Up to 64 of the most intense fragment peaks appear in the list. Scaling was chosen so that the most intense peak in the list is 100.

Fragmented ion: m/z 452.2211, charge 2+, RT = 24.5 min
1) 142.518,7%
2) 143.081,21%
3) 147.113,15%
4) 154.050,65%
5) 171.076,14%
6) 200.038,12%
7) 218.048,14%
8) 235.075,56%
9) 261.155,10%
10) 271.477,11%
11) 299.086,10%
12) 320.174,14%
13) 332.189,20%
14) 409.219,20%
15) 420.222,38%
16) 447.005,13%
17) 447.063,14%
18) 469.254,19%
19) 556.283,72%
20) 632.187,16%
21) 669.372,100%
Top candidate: SM(ox)ISHANK
Probability: 99%
Not ruled out: -
Formula: C36H62N12O13S
Calculated mass: 902.4280 Da
Precursor error: -0.4 ppm
Intensity explained: 65%
Bonds covered: 6 of 7
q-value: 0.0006
Residues whose order the peaks leave open: S1-M2
Annotated peaks: y1 147.113, b2-CH4SO 171.076, b2 235.075, y2 261.155, y3 332.189, int ISHA 409.219, precursor-CH4SO++ 420.222, y4 469.254, y5 556.283, y6 669.372

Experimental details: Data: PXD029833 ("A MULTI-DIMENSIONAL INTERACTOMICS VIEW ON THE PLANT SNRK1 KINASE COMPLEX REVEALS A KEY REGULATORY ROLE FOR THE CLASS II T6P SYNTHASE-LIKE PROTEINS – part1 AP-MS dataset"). The sample analysed here came from Arabidopsis thaliana. The protein sample was treated with trypsin for digestion.